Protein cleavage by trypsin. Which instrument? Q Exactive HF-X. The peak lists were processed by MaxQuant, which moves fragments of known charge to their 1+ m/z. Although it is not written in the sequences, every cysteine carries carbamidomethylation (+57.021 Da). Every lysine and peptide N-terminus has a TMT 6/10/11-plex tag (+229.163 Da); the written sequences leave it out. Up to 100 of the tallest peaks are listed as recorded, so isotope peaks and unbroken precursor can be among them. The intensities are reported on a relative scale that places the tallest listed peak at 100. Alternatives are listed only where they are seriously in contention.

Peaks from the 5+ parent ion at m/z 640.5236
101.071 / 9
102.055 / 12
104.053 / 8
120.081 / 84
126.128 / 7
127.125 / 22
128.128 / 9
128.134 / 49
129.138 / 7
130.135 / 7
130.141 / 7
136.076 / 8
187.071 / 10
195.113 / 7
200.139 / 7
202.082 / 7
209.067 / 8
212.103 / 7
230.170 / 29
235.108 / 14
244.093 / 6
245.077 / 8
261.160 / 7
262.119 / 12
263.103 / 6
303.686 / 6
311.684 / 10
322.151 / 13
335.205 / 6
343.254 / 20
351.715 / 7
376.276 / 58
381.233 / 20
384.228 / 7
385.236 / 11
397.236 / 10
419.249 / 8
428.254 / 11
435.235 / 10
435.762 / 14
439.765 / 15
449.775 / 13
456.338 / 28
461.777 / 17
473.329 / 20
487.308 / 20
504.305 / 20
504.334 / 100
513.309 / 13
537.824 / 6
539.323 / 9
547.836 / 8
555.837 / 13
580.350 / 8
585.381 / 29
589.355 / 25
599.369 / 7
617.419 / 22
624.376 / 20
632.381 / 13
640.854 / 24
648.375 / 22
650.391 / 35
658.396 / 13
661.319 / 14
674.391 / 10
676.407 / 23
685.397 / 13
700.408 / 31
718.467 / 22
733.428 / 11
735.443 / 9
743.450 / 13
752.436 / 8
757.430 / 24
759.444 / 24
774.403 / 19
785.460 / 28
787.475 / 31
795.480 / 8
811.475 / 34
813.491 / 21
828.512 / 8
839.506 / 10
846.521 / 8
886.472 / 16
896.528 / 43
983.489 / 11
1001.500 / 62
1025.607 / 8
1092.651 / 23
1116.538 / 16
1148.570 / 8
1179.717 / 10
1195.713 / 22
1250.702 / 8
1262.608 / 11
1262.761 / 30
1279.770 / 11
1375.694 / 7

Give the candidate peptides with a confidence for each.
LLEDGEDFNLGDALDSSNSMQTIQK
Assignment confidence: 99%

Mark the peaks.
101.071: Q immonium, 102.055: E immonium, 104.053: M immonium, 120.081: F immonium, 126.128: tag reporter, 127.125: tag reporter, 128.128: tag reporter, 128.134: tag reporter, 129.138: tag reporter, 130.135: tag reporter, 130.141: tag reporter, 230.170: tag ion, 244.093: int. GDA, 343.254: b1, 376.276: y1, 456.338: b2, 487.308: y2-17, 504.334: y2, 585.381: b3, 617.419: y3, 700.408: b4, 718.467: y4, 757.430: b5, 828.512: y5-18, 846.521: y5, 886.472: b6, 983.489: b7-18, 1001.500: b7, 1148.570: b8, 1262.608: b9, 1375.694: b10